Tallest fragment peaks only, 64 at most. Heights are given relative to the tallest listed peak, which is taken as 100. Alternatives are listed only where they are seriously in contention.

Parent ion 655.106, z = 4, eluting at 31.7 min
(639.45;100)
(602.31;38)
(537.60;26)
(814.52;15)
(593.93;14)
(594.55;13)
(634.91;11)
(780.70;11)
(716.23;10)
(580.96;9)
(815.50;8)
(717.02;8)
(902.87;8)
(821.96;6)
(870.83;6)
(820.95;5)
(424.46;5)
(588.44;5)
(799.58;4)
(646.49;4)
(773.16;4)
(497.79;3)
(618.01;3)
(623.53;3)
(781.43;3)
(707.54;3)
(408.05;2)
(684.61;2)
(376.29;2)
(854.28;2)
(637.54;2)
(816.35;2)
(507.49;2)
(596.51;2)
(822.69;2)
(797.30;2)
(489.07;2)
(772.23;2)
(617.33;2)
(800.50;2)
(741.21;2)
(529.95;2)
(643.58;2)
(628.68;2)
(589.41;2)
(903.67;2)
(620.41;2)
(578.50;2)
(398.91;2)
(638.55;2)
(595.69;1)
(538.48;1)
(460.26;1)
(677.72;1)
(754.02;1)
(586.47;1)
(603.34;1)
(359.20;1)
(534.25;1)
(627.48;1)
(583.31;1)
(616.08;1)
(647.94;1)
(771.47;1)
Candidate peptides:
1. ETK(+229.16)PEPM(+15.99)EEDLPENK(+229.16)K(+229.16)	99%
Backbone bonds with an ion: 8 of 15 | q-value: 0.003 | From protein: Stress-induced-phosphoprotein 1 (STIP1, P31948) | Organism: Homo sapiens | Observed mass: 2616.395 Da | Residues whose order the peaks leave open: E1-K3, P4-E5, P6-M7, E9-D10, P12-E13, N14-K15
What each peak is: 639.45 is y12-H2O³⁺ or y12-NH3³⁺; 602.31 is y11³⁺; 537.60 is y5²⁺; 814.52 is b5; 593.93 is y6²⁺; 594.55 is b8²⁺; 780.70 is y9²⁺; 716.23 is y8²⁺ or b10²⁺; 815.50 is b5 13C; 424.46 is y3²⁺; 588.44 is b3; 773.16 is b11²⁺; 376.29 is y1; 589.41 is b3 13C

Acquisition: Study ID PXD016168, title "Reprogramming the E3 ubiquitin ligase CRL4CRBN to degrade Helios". The sample was taken from Homo sapiens. The sample: run type: fraction series; strain: Jurkat; material: cells; health: T-cell acute lymphoblastic leukemia cell line; time: 4 hours; tmt channels: vehicle (DMSO) x3, ALV1 1 µM, ALV2 1 µM; fraction: 16. The proteins had been digested by trypsin. The measurements used Orbitrap Fusion Lumos as the mass spectrometer and CID for fragmentation. Fragment tolerance: 0.5 m/z.